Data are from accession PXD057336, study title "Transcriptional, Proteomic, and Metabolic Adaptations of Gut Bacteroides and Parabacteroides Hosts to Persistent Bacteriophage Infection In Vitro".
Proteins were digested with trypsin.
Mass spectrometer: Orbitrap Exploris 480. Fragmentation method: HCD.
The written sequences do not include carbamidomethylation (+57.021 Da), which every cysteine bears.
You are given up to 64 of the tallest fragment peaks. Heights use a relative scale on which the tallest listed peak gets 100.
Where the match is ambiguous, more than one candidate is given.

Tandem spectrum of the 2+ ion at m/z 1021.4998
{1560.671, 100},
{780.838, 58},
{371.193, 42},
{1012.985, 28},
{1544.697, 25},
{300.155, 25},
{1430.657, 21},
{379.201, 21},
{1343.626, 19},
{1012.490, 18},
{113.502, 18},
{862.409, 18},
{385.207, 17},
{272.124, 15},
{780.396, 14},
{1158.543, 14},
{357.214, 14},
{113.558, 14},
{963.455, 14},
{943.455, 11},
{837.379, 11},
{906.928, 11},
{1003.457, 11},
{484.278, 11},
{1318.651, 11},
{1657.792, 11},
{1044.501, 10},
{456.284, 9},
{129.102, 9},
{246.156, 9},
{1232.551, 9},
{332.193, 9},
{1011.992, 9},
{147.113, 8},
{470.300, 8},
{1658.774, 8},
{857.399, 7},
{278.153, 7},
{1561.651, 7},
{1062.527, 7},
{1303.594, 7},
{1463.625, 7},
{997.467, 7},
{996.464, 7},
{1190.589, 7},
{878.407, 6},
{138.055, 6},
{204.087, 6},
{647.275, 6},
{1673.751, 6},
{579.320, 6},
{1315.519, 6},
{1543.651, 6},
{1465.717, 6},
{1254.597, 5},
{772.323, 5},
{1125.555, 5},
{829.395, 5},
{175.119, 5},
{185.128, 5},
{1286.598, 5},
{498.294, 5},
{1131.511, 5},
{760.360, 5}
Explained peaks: 129.10: y1-H2O, 147.11: y1, 272.12: int(N[Deamidated]GV), 278.15: y2, 357.21: a4, 379.20: y3, 385.21: b4, 470.30: a5, 498.29: b5, 579.32: y5, 780.40: y7, 829.40: y15^2, 943.46: y8, 1012.49: parent-H2O^2, 1012.99: parent-NH3^2, 1044.50: y9, 1158.54: y10, 1286.60: y11, 1343.63: y12, 1430.66: y13, 1544.70: y14, 1657.79: y15
Assignment: LN[Deamidated]GVLNSGQNTYSNSITMK (95%)
Mods: deamidation on N2 | Molecular formula: C85H140N24O32S | Precursor error: +3.1 ppm | Explained intensity: 35% | Bonds covered: 13 of 18 | Order not shown by the fragments: L1-V4, S13-N14, S15-I16